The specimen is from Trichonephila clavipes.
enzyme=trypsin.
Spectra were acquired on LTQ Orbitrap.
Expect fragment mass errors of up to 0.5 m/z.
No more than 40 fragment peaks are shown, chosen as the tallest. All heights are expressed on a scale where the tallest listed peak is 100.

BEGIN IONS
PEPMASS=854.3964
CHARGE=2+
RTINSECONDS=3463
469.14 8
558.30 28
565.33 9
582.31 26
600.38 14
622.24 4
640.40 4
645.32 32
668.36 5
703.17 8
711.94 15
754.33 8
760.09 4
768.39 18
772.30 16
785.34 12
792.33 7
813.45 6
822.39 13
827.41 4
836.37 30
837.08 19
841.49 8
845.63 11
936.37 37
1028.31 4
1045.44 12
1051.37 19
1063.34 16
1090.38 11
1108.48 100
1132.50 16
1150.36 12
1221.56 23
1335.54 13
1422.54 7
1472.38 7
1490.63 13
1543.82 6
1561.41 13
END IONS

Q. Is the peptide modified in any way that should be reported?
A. The answer is yes: oxidation on M11.

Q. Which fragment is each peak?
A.
469.14: b5-18
558.30: y5
582.31: b6-18
600.38: b6
640.40: b7-17
645.32: y6
668.36: y13(2+)
711.94: y14(2+)
754.33: b8-18
768.39: y15(2+)
772.30: b8
792.33: y7
841.49: b9-18
845.63: precursor-18(2+)
936.37: y9
1045.44: b11-18
1051.37: y10
1063.34: b11
1090.38: y11-18
1108.48: y11
1132.50: b12-18
1150.36: b12
1221.56: y12
1335.54: y13
1422.54: y14
1490.63: b15
1543.82: b16-18

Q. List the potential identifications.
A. ATLSNLGDSGM[Oxidation]SPNEAK
Probability correct: 99%

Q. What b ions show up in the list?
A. b6, b8, b11, b12 and b15.

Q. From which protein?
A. Aciniform spidroin 1A variant 1 (AcSp1A1, A0A8X6WHC4), residues 6756 to 6772.

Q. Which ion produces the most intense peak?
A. m/z 1108.48 is due to y11, that is, the last 11 residues (GDSGMSPNEAK), charge 1+.